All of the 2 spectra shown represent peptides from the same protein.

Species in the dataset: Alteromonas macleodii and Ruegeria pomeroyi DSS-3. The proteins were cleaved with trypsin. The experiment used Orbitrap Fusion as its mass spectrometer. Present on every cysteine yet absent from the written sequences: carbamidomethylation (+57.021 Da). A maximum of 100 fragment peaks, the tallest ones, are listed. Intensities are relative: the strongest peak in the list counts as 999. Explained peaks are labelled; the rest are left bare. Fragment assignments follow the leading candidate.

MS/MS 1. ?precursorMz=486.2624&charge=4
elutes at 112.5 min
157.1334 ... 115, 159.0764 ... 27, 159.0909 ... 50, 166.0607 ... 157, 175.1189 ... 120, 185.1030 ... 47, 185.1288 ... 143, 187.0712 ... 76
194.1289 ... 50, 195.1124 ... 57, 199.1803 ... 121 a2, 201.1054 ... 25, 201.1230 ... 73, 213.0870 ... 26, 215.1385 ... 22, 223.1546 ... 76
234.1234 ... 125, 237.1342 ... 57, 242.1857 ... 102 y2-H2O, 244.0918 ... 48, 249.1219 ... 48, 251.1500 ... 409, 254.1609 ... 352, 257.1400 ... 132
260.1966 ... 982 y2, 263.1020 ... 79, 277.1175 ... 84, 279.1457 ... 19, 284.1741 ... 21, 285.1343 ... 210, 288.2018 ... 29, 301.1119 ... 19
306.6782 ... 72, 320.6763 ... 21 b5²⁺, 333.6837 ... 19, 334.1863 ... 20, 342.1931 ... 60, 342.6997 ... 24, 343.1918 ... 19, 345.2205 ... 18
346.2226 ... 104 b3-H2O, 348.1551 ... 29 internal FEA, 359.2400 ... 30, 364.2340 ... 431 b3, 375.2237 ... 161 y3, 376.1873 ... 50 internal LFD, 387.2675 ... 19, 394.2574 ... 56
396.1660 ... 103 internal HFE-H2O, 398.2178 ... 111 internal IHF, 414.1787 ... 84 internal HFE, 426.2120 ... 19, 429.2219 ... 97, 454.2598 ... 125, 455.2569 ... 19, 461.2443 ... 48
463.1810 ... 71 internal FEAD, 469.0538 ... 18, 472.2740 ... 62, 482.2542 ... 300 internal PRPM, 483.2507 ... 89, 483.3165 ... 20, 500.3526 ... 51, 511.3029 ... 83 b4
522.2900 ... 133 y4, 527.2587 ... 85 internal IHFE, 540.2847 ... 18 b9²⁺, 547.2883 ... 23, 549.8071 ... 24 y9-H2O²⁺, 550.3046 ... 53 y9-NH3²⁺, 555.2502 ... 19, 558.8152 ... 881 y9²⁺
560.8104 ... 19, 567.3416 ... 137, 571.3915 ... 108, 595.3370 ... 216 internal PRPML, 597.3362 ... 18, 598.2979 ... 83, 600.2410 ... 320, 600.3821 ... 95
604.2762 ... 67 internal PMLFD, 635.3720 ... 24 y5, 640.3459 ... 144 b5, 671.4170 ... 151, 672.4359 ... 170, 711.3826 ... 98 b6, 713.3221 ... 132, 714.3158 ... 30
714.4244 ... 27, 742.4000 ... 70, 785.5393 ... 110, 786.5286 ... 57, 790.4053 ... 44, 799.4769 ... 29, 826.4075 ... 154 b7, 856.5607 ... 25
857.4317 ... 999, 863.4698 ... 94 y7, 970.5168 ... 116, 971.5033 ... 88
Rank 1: LIHFEADPRPMLFDLK
Confidence in the match: 90%
Next best: LHIFEADPRPMLFDLK (prob. 5%)

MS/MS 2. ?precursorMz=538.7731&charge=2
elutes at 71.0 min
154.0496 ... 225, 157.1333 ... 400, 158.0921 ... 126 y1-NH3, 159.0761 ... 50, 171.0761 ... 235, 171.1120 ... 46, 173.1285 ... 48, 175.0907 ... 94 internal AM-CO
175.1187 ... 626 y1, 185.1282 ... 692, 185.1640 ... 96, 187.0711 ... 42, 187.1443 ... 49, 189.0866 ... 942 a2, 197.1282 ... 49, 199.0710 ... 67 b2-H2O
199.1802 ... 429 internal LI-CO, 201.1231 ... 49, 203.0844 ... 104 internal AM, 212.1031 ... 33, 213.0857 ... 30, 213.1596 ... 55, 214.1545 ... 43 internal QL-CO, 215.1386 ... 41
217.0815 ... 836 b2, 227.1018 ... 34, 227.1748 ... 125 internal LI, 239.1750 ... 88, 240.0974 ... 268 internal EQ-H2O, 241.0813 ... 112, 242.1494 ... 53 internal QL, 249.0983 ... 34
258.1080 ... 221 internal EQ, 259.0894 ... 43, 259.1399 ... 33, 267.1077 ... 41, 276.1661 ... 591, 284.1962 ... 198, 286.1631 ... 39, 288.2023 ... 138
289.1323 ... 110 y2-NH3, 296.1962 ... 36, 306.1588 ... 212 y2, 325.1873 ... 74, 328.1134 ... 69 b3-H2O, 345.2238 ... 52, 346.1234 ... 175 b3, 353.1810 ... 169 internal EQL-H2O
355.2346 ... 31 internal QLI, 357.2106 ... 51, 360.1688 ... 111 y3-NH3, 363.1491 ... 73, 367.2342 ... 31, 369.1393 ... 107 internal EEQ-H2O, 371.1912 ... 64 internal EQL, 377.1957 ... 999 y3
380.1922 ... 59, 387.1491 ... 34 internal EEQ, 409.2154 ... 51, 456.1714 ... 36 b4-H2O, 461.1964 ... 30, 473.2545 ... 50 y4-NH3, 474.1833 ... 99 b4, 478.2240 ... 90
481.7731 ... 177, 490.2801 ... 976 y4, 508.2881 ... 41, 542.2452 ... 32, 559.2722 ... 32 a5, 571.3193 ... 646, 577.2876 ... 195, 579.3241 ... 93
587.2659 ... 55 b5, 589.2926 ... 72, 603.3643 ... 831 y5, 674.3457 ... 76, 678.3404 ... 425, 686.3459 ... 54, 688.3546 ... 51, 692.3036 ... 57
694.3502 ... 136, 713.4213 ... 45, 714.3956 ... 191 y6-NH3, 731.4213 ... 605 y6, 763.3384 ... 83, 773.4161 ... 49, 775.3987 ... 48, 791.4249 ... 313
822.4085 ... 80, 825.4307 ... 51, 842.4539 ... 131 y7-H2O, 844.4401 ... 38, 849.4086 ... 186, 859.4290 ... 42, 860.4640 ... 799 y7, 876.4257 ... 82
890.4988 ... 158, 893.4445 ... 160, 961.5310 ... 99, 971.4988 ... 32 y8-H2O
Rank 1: SEEQLIAMR
Confidence in the match: 99%
Next best: none in contention
Apparently also in the isolation window: IAVLTVSDTR (2+), giving 185.1282 b2; 276.1661 y2; 284.1962 b3; 478.2240 y4; 678.3404 y6; 791.4249 y7; 890.4988 y8; 961.5310 y9

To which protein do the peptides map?
Sulfatase family protein (SPO3593, Q5LMH0, Ruegeria pomeroyi).

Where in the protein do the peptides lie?
LIHFEADPRPMLFDLK (449-464), SEEQLIAMR (504-512).

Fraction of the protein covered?
5% coverage, from 25 of 552 residues.